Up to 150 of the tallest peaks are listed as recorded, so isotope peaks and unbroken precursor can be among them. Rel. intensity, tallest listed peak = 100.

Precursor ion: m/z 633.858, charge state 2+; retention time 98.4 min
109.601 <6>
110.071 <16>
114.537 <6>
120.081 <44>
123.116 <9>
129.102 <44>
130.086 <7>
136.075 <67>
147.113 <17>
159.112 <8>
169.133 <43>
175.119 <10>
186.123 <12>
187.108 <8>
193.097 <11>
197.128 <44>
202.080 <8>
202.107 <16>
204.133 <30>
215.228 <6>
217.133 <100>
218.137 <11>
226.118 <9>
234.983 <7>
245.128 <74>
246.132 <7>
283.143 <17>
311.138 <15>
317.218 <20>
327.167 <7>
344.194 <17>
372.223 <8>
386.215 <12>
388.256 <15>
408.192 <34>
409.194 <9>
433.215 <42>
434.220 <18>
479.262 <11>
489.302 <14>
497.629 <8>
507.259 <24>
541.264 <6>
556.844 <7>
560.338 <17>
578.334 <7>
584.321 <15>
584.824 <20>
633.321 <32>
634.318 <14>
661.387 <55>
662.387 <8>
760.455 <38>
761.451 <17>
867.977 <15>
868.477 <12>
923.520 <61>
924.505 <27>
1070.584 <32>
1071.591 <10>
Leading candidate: VPFYVTATALGK - 99%
Molecular formula: C61H95N13O16 | Theoretical neutral mass: 1265.7020 Da | Matched intensity: 74% | Backbone bonds with an ion: 11 of 11 | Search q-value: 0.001 | Protein: L-lactate dehydrogenase (cytochrome) (DASC09_058050, A0AAV5QVC4) | Residues the ladder does not order: none
Marked peaks:
- 120.081: immonium F
- 129.102: y1-H2O
- 130.086: y1-NH3
- 136.075: immonium Y
- 147.113: y1
- 169.133: a2
- 186.123: y2-H2O
- 187.108: y2-NH3
- 197.128: b2
- 204.133: y2
- 217.133: int. PF-CO
- 218.137: int. PF-CO isotope
- 245.128: int. PF
- 246.132: int. PF isotope
- 283.143: int. FY-CO
- 311.138: int. FY
- 317.218: y3
- 344.194: b3
- 388.256: y4
- 408.192: int. PFY
- 409.194: int. PFY isotope
- 479.262: a4
- 489.302: y5
- 507.259: b4
- 560.338: y6
- 584.321: y11++
- 584.824: y11++ isotope
- 661.387: y7
- 662.387: y7 isotope
- 760.455: y8
- 761.451: y8 isotope
- 923.520: y9
- 1070.584: y10
- 1071.591: y10 isotope

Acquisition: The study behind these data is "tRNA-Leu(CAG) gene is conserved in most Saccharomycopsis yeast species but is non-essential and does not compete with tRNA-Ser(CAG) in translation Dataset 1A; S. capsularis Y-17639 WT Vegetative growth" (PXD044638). Species of origin: Saccharomycopsis capsularis. Protein cleavage by trypsin. Fragmentation was carried out by HCD, with Q Exactive as the instrument.